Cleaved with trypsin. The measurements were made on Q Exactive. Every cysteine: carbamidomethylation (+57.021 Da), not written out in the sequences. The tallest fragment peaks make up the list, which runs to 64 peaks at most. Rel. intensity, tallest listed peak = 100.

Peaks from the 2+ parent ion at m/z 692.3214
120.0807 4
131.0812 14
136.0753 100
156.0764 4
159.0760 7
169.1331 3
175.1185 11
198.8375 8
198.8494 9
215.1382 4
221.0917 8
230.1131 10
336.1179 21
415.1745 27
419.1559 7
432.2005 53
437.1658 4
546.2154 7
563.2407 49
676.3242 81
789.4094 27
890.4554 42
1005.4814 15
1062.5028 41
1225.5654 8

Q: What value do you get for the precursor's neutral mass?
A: 1382.628 Da, from (m/z − 1.00728) × 2.

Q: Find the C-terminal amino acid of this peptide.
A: Residue: arginine (R).

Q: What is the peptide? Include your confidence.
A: SAYGDTIIMPCR (0.99)

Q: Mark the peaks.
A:
mz,ion
131.0812,a2
136.0753,imm Y
159.0760,b2
175.1185,y1
215.1382,int TI
221.0917,int YG
336.1179,int YGD
415.1745,y3-NH3
432.2005,y3
437.1658,int YGDT
546.2154,y4-NH3
563.2407,y4
676.3242,y5
789.4094,y6
890.4554,y7
1005.4814,y8
1062.5028,y9
1225.5654,y10

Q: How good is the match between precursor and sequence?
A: Referenced to the computed m/z of 692.3234, the error is -2.9 ppm.

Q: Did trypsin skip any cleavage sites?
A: Zero.